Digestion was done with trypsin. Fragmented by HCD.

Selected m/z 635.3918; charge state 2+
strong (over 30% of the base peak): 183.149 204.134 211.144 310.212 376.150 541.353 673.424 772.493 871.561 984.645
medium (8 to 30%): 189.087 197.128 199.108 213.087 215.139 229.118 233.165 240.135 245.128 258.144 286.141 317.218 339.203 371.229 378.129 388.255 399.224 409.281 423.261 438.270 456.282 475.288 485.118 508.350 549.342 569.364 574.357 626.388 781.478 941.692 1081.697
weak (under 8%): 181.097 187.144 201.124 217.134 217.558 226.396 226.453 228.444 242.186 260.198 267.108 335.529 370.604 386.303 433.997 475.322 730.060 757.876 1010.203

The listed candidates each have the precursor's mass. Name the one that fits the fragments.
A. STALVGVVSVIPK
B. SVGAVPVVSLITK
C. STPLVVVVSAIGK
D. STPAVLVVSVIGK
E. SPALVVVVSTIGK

Answer C: STPLVVVVSAIGK. Count of matched b and y ions: 3 for A, 0 for B, 14 for C, 7 for D and 2 for E.

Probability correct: 99%
Fragment matches: int. TP-H2O 181.097, int. PL-CO 183.149, b2 189.087, int. TP 199.108, y2 204.134, int. PL 211.144, a3 258.144, b3 286.141, int. PLV 310.212, y3 317.218, y4-NH3 371.229, y4 388.255, b4 399.224, int. PLVV 409.281, y5 475.288, int. PLVVV 508.350, y11(2+) 541.353, y6 574.357, parent-H2O(2+) 626.388, y7 673.424, y8 772.493, y9 871.561, y10 984.645, y11 1081.697